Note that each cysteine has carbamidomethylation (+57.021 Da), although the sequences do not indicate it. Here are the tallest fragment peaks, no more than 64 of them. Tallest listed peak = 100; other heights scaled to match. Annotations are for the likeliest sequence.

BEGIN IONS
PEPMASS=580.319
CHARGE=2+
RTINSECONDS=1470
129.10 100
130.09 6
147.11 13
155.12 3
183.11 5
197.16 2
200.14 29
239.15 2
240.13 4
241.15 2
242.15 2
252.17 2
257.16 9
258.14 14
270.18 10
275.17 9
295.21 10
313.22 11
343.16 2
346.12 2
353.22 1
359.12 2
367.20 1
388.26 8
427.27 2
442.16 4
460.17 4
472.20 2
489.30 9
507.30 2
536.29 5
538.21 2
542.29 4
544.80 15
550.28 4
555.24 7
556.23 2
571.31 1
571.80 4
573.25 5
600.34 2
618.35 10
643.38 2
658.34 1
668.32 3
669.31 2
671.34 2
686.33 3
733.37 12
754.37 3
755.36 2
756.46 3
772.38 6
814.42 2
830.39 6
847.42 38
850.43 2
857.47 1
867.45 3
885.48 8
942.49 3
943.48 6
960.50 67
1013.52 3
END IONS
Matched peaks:
129.10  y1-H2O
130.09  y1-NH3
147.11  y1
183.11  b2-NH3
200.14  b2
242.15  LQ internal
257.16  y2-H2O
258.14  y2-NH3
275.17  y2
295.21  b3-H2O
313.22  b3
343.16  LND internal
346.12  DET internal
359.12  NDE internal
388.26  y3
427.27  b4
460.17  NDET internal
472.20  LNDE internal
489.30  y4
536.29  y9-NH3²⁺
542.29  b5
544.80  y9²⁺
571.31  precursor-H2O²⁺
571.80  precursor-NH3²⁺
600.34  y5-H2O
618.35  y5
671.34  b6
733.37  y6
754.37  b7-H2O
755.36  b7-NH3
772.38  b7
830.39  y7-NH3
847.42  y7
867.45  b8-H2O
942.49  y8-H2O
943.48  y8-NH3
960.50  y8
1013.52  b9
Proposed sequence: AKLNDETLQK
Confidence: 99%
Elemental formula: C49H86N14O18; Theoretical neutral mass: 1158.6245 Da; Intensity explained: 84%; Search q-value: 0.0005; Precursor neutral mass: 1158.623 Da; Stretches of unproven order: none

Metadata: Digest: trypsin. The spectra were recorded on Orbitrap Fusion.